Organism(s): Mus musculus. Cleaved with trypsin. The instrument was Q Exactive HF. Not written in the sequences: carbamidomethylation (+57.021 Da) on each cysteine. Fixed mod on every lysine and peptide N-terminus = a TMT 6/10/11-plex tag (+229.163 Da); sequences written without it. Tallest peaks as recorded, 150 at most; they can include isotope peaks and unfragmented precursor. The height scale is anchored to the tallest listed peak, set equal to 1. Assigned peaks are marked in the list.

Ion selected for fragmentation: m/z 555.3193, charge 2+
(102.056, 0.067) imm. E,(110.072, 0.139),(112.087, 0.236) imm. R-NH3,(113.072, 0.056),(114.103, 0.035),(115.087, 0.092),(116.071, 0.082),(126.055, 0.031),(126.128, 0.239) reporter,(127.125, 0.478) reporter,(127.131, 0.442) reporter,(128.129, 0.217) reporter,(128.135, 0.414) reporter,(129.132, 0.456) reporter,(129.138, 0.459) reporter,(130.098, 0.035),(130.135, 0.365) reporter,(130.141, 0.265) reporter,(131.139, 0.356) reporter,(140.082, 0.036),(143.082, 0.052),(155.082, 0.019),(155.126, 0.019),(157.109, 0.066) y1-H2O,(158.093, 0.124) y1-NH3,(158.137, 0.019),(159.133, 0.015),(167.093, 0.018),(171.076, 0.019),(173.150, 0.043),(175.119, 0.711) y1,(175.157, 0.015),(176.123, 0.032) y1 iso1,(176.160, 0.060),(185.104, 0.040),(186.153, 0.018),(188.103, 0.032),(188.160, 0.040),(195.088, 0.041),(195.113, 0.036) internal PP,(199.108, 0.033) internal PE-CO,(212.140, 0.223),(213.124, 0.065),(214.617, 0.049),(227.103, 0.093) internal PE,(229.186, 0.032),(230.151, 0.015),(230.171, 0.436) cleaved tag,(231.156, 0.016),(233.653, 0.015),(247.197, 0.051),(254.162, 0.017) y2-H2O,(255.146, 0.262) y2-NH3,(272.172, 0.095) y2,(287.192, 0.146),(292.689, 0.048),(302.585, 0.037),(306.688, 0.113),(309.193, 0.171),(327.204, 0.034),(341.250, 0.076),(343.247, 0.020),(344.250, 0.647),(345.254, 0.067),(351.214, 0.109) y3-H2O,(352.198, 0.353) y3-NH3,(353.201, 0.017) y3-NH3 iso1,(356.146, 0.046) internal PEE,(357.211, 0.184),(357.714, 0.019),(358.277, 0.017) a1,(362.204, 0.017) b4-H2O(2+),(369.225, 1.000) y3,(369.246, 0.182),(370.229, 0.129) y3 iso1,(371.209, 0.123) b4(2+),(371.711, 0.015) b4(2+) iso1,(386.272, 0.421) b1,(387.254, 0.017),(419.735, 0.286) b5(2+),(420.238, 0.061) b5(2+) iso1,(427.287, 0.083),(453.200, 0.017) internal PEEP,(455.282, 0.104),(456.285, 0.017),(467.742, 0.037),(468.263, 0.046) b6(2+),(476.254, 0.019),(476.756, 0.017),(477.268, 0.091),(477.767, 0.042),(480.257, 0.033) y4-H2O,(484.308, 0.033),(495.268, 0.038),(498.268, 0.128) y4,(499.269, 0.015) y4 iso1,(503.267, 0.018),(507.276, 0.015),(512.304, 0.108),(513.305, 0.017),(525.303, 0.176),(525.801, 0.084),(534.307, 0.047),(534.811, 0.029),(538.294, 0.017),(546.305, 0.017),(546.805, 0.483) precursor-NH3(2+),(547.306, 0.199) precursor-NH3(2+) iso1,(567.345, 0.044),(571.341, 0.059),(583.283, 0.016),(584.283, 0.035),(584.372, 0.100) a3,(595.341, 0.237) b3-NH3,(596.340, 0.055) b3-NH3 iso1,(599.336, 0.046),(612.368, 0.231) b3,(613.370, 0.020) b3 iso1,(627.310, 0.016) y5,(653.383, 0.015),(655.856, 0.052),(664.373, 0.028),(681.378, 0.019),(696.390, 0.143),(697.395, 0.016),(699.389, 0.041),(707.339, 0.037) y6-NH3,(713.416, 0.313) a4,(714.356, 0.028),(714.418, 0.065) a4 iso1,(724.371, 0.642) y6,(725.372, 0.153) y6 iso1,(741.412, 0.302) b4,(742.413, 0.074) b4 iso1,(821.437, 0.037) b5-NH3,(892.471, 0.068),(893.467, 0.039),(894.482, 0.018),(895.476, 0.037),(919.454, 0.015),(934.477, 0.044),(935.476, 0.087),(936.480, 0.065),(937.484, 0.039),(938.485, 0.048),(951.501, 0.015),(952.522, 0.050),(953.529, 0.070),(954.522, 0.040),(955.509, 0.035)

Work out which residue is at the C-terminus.
Residue: arginine (R).

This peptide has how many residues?
Residue count: 7.

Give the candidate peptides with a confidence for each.
RPEEPPR
Confidence: 0.98
Alternative assignments: none close